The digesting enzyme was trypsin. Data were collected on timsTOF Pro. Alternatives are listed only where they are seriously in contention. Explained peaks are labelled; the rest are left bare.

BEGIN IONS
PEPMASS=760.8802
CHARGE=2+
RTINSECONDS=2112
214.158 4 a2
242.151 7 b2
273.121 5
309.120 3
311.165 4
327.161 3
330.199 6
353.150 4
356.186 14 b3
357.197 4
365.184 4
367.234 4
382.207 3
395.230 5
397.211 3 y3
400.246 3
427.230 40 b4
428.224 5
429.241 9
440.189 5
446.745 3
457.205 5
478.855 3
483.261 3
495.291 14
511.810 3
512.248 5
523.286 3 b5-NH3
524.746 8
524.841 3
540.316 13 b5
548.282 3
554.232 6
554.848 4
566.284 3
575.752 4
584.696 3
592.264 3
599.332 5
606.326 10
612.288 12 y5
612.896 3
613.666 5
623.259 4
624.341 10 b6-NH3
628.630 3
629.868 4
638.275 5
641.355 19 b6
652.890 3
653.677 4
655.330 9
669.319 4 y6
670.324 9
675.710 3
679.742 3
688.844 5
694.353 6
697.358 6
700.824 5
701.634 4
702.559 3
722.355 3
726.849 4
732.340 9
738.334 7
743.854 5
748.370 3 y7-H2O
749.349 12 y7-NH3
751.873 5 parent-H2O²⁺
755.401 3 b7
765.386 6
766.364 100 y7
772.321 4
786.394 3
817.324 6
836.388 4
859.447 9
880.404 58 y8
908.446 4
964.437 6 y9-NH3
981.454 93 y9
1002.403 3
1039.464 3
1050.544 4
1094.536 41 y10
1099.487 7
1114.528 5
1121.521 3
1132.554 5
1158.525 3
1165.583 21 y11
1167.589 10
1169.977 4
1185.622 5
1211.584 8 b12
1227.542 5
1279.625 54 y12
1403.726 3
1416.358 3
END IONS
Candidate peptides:
1. [Carbamidomethyl]-ALNAITNPGTNSYK | moderate, 70%
Neutral mass: 1519.746 Da